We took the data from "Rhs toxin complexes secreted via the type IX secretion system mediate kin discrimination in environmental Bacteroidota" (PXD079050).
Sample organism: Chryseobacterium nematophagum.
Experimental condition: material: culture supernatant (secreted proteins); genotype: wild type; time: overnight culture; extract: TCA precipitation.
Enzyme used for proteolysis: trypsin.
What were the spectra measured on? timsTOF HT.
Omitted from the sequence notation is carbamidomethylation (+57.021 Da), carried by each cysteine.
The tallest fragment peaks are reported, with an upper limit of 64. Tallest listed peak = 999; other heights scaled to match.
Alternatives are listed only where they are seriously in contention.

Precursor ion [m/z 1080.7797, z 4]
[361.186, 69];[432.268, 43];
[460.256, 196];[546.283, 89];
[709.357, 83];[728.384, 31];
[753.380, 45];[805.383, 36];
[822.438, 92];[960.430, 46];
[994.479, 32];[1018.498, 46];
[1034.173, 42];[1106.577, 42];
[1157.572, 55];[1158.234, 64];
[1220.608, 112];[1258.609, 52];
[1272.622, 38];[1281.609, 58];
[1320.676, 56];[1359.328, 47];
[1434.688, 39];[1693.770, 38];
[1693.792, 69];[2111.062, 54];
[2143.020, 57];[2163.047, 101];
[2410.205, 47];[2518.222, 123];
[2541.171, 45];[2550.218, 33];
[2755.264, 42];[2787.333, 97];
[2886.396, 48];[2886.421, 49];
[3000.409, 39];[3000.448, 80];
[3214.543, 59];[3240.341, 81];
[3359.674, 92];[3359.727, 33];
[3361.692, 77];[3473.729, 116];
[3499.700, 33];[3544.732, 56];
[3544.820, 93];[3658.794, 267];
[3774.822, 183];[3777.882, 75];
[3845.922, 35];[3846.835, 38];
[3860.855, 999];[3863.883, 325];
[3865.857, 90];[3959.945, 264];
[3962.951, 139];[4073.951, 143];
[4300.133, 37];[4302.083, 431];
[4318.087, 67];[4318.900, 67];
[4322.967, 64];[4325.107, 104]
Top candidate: VFNVSDNANPSLISEAIFNKVEFNDVNVDNGILYAVGGDK with a sodium ion in place of a proton (+21.982 Da) (unlocalised) [tentative]
Neutral mass: 4319.090 Da
Peak labels: 361.19 = b(3), 460.26 = b(4), 546.28 = y(6), 709.36 = y(7), 822.44 = y(8), 1106.58 = y(11), 1258.61 = b(12), 1320.68 = y(13), 1434.69 = b(26)-H2O(2+), 2111.06 = y(39)(2+), 2787.33 = b(25), 2886.40 = b(26), 3000.45 = b(27), 3214.54 = b(29), 3359.67 = y(31), 3473.73 = y(32), 3544.73 = y(33), 3658.79 = y(34), 3774.82 = b(34), 3845.92 = b(35), 3860.86 = y(36), 3959.95 = y(37), 4073.95 = y(38)